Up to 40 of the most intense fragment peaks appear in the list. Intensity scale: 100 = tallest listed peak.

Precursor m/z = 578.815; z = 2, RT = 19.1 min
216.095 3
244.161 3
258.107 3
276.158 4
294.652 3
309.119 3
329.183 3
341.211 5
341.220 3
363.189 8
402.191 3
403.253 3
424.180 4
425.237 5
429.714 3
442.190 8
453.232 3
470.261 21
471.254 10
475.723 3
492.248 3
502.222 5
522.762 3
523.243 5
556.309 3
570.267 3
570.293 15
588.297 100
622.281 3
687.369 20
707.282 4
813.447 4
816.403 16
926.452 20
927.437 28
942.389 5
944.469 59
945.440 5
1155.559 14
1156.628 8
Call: LVQEVPQSEK - confident, 99%
PTMs: none
Theoretical neutral mass: 1155.6136 Da
Matched intensity: 76%
Bond coverage: 6 of 9
Organism: Caulobacter vibrioides
Precursor neutral mass: 1155.615 Da
Termini: one end was not made by the enzyme
Order not fixed by the main ion series: L1-V2, P6-Q7, E9-K10
Fragment ions:
mz,ion
258.107,internal QE
276.158,y2
294.652,y5²⁺
341.220,b3
363.189,y3
442.190,internal PQSE
453.232,b4-NH3
470.261,b4
570.293,prec-NH3²⁺
588.297,y5
687.369,y6
816.403,y7
926.452,y8-H2O
927.437,y8-NH3
944.469,y8
1156.628,prec

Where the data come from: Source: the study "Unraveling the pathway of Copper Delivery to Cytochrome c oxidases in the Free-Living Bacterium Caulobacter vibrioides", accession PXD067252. Derived from Caulobacter vibrioides NA1000. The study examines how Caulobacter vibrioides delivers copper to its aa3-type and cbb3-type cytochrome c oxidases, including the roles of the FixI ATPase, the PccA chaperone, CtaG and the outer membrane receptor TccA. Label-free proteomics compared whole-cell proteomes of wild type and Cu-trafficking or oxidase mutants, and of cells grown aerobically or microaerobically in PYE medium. Sample conditions: strain: NA1000; material: whole cells. enzyme=trypsin. The instrument was timsTOF Pro.